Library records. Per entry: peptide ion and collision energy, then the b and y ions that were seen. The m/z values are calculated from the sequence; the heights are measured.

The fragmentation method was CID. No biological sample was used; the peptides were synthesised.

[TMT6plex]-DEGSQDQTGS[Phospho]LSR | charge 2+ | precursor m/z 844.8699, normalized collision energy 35
262.1510/3 "y2";
345.1971/22 "b1";
350.6549/2 "y6^2";
375.2350/15 "y3";
414.6842/6 "y7^2";
472.1977/8 "y8^2";
474.2397/23 "b2";
531.2612/8 "b3";
536.2270/1 "y9^2";
542.2334/4 "y4";
599.2549/10 "y5";
608.2537/6 "y11^2";
618.2932/14 "b4";
700.3026/16 "y6";
746.3518/50 "b5";
828.3611/70 "y7";
861.3788/100 "b6";
943.3881/9 "y8";
989.4373/9 "b7";
1071.4467/3 "y9";
1090.4850/6 "b8";
1147.5065/8 "b9";
1158.4786/3 "y10";
1215.5001/6 "y11";
1314.5049/8 "b10";
1344.5427/3 "y12";
1514.6210/10 "b12"

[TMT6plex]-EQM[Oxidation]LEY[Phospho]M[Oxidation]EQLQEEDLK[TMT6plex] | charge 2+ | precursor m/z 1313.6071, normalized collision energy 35
376.2757/14 "y1";
487.2714/17 "b2";
489.3598/100 "y2";
604.3867/24 "y3";
616.3402/3 "y8^2";
634.3068/10 "b3";
733.4293/30 "y4";
747.3909/10 "b4";
862.4719/37 "y5";
875.8940/2 "y11^2";
876.4334/23 "b5";
940.4153/2 "y12^2";
990.5305/33 "y6";
996.9574/3 "y13^2";
1070.4751/3 "y14^2";
1103.6146/36 "y7";
1119.4631/14 "b6";
1231.6731/32 "y8";
1266.4985/27 "b7";
1360.7157/12 "y9";
1395.5411/17 "b8";
1507.7511/11 "y10";
1523.5996/13 "b9";
1636.6837/17 "b10";
1750.7808/21 "y11";
1764.7423/11 "b11";
1879.8234/5 "y12";
1893.7849/7 "b12";
1992.9075/7 "y13"

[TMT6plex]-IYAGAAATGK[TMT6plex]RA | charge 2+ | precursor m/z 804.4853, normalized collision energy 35
343.2543/25 "b1";
452.2823/3 "y7^2";
506.3176/29 "b2";
516.3116/5 "y9^2";
551.8301/12 "y10^2";
577.3547/15 "b3";
603.4139/5 "y3";
633.3618/15 "y11^2";
634.3762/21 "b4";
660.4354/18 "y4";
681.9109/12 "b10^2";
705.4133/26 "b5";
759.9615/100 "b11^2";
761.4831/21 "y5";
776.4504/26 "b6";
832.5202/15 "y6";
847.4875/11 "b7";
903.5573/16 "y7";
948.5352/10 "b8";
974.5944/8 "y8";
1031.6160/40 "y9";
1102.6531/30 "y10";
1265.7163/52 "y11";
1362.8146/3 "b10"

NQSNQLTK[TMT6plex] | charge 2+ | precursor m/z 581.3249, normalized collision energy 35
243.1088/15 "b2";
330.1408/5 "b3";
359.7367/2 "y4^2";
376.2757/41 "y1";
416.7581/2 "y5^2";
444.1837/5 "b4";
460.2741/2 "y6^2";
477.3234/76 "y2";
524.3034/11 "y7^2";
572.2423/100 "b5";
590.4075/39 "y3";
685.3264/17 "b6";
718.4661/18 "y4";
786.3741/7 "b7";
832.5090/20 "y5";
919.5410/43 "y6"

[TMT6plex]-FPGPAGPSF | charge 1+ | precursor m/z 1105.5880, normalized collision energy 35
350.1711/1 "y3";
377.2386/5 "b1";
407.1925/2 "y4";
531.3129/5 "b3";
575.2824/12 "y6";
632.3038/4 "y7";
699.4027/9 "b5";
729.3566/100 "y8";
756.4242/11 "b6";
940.5090/6 "b8"

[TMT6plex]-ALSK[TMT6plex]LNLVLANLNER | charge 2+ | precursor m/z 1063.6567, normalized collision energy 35
301.2073/3 "b1";
304.1616/1 "y2";
414.2914/16 "b2";
415.2299/5 "y7^2";
418.2045/3 "y3";
464.7642/2 "y8^2";
501.3234/7 "b3";
521.3062/1 "y9^2";
531.2885/9 "y4";
599.8998/28 "b7^2";
645.3315/23 "y5";
649.4340/48 "b8^2";
705.9761/46 "b9^2";
716.3686/45 "y6";
741.4946/31 "b10^2";
798.5161/58 "b11^2";
813.4987/19 "y12^2";
829.4526/93 "y7";
855.0581/23 "b12^2";
857.0146/50 "y13^2";
858.5813/56 "b4";
912.0796/21 "b13^2";
913.5567/79 "y14^2";
928.5211/95 "y8";
971.6653/58 "b5";
976.6009/43 "b14^2";
1041.6051/53 "y9";
1085.7083/51 "b6";
1155.6481/78 "y10";
1198.7924/68 "b7";
1268.7321/62 "y11";
1297.8608/100 "b8";
1410.9448/66 "b9";
1481.9819/36 "b10";
1596.0249/23 "b11";
1625.9900/14 "y12";
1709.1090/11 "b12";
1713.0221/34 "y13";
1823.1519/5 "b13";
1826.1061/23 "y14";
1952.1945/33 "b14"

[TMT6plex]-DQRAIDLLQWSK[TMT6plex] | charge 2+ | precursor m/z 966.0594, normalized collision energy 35
345.1971/3 "b1";
376.2757/4 "y1";
463.3078/6 "y2";
629.3568/1 "b3";
641.8694/1 "b9^2";
649.3871/8 "y3";
777.4457/7 "y4";
778.4252/3 "b11^2";
793.9644/100 "y11^2";
813.4780/2 "b5";
890.5297/4 "y5";
928.5049/38 "b6";
1003.6138/48 "y6";
1041.5890/2 "b7";
1118.6407/4 "y7";
1154.6731/3 "b8";
1231.7247/2 "y8";
1282.7317/4 "b9";
1302.7620/4 "y9";
1468.8110/2 "b10";
1555.8430/1 "b11";
1586.9216/2 "y11"